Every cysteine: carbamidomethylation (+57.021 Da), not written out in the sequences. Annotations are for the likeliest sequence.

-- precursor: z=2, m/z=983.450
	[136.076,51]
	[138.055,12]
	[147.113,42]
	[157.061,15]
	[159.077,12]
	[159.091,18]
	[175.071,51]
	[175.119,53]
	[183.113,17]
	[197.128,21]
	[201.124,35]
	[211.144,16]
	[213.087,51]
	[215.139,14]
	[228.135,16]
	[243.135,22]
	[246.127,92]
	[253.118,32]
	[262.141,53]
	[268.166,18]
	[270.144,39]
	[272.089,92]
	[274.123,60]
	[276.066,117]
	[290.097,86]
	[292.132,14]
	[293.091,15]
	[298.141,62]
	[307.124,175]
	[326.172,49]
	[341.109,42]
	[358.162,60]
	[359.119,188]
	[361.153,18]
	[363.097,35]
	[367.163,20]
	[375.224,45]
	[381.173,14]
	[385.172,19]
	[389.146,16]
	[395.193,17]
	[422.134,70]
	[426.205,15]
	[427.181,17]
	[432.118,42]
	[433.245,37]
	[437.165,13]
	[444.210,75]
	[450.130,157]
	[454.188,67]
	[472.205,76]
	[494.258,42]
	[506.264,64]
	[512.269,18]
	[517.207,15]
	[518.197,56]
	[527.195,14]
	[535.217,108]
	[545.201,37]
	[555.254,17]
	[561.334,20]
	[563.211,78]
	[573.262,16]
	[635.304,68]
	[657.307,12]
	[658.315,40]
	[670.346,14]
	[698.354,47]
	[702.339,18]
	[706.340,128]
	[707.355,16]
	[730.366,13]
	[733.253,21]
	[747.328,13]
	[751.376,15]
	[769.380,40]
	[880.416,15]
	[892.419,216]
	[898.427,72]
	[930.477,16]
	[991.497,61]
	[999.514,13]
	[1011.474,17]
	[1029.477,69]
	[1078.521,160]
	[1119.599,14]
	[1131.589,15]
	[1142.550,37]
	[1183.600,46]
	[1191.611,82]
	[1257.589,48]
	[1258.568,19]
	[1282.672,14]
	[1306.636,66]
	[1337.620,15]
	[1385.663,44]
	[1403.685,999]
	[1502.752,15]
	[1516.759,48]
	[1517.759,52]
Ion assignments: 147.113 [y1 +K], 262.141 [y2 +D], 375.224 [y3 +L], 506.264 [y4 +M], 635.304 [y5 +E], 706.340 [y6 +A], 892.419 [y7 +W], 991.497 [y8 +V], 1078.521 [y9 +S], 1191.611 [y10 +L], 1306.636 [y11 +D], 1403.685 [y12 +P], 702.339 [y12^2+], 1516.759 [y13 +L], 175.071 [b2 +SS], 290.097 [b3 +D], 450.130 [b4 +C], 563.211 [b5 +L], 1385.663 [y12-18], 157.061 [b2-18], 272.089 [b3-18], 432.118 [b4-18], 545.201 [b5-18], 422.134 [a4], 535.217 [a5], 183.113 [internal-LS-18], 201.124 [internal-LS], 211.144 [internal-LP], 213.087 [internal-PD], 246.127 [internal-CL-28], 274.123 [internal-CL], 276.066 [internal-DC], 326.172 [internal-LPD], 363.097 [internal-SDC], 389.146 [internal-DCL], 512.269 [internal-PDLSV], 698.354 [internal-PDLSVW], 159.091 [W immonium], 1517.759 [y13 iso1]
Call: SSDCLPDLSVWAEMLDK (near certain, 99%)
Matched intensity: 63% | Bond coverage: 15 of 16 | Protein: Acylamino-acid-releasing enzyme (APEH, P13798) | Species: Homo sapiens

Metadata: This one is from Homo sapiens. The sample: strain: OVISE; material: cultured cells; genotype: ARID1A mutant with tet-inducible wild-type ARID1A; treatment: vehicle (DMSO); time: 96 h; medium: RPMI 1640 with 10% fetal calf serum. Which fragmentation method? HCD.